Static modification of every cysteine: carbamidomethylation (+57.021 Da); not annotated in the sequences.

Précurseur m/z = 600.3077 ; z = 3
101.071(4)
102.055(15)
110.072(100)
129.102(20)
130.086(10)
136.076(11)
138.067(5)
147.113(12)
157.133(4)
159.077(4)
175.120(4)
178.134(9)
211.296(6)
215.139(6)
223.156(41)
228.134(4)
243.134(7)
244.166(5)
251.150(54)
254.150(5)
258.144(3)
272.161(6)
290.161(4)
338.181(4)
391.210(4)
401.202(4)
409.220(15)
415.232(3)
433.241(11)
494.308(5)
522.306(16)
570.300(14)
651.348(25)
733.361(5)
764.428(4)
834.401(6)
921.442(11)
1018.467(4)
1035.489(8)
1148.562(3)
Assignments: y1 +K (147.113) | y4 +GTQ (433.241) | y5 +H (570.300) | y6 +Y (733.361) | y7 +T (834.401) | y8 +S (921.442) | y9 +N (1035.489) | y10 +I (1148.562) | b2 +HL (251.150) | b3 +S (338.181) | b4 +A (409.220) | b5 +I (522.306) | b6 +E (651.348) | b7 +I (764.428) | y1-H2O (129.102) | y1-NH3 (130.086) | y2-NH3 (258.144) | y4-H2O (415.232) | y9-NH3 (1018.467) | b4-H2O (391.210) | a2 (223.156) | a5 (494.308) | internal SA (159.077) | internal IE-CO (215.139) | internal IN (228.134) | internal IE (243.134) | internal LSA-H2O (254.150) | internal LSA (272.161) | internal SAIE (401.202) | imm(Q) (101.071) | imm(E) (102.055) | imm(H) (110.072) | imm(Y) (136.076)
Match: HLSAIEINSTYHGTQK
Confidence: 99%
Close rivals: none in contention
Formula: C78H123N23O26; Calculated mass: 1797.9010 Da; Taxon: Cupriavidus necator; Observed mass: 1797.901 Da

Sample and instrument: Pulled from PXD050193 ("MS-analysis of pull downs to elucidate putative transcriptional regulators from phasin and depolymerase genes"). Source species: Cupriavidus necator H16. Conditions of this sample: strain: Re2058/pCB113 (derived from H16); material: promoter pull-down eluate from crude protein extract; medium: mineral salts medium with canola oil and urea; treatment: promoter DNA pull-down. Proteins were cut into peptides with trypsin. Spectrometer: Q Exactive HF. Fragment peaks have been charge-reduced to 1+ wherever their charge could be determined.